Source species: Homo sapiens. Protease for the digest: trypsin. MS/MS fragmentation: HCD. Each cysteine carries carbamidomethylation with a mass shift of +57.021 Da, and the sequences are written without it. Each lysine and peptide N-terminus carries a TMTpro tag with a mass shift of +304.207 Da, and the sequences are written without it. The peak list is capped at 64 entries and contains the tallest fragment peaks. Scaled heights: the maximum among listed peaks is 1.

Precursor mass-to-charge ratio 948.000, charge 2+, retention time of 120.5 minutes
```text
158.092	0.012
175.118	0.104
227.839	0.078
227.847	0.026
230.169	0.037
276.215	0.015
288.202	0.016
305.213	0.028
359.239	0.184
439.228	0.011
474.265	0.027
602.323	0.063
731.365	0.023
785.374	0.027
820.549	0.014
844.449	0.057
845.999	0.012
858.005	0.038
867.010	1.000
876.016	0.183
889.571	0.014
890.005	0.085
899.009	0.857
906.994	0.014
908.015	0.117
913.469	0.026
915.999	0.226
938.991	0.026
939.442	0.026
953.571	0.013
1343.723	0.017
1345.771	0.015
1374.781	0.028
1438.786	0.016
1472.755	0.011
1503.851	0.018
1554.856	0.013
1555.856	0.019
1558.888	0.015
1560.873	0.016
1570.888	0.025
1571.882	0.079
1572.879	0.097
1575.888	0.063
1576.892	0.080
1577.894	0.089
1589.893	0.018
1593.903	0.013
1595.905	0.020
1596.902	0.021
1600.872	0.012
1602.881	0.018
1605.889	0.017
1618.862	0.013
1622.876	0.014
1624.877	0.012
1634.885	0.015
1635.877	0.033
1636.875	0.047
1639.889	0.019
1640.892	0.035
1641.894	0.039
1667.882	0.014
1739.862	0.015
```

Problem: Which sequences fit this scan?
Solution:
* M(ox)KS(ph)LEQDALR - 99%

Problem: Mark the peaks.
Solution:
y1-NH3 158.092
y1 175.118
y2 288.202
intact tag 305.213
y3 359.239
y4 474.265
y5 602.323
y6 731.365
b2-CH4SO 820.549
y7 844.449
p-H3PO4++ 899.009
y8-H3PO4 913.469
p-CH4SO++ 915.999
p-H2O++ 938.991
b3-H3PO4 953.571
y9-H3PO4 1345.771
b7-H3PO4 1438.786
b7-CH4SO 1472.755

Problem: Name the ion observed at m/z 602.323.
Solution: Peak m/z 602.323 -> y5: the last 5 residues (QDALR), charge 1+.

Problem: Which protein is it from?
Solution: Protein scribble homolog (SCRIB, Q14160), residues 1506 to 1515.

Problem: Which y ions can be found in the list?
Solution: y1, y2, y3, y4, y5, y6 and y7.

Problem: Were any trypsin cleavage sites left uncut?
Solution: Total missed: 1 (after K2).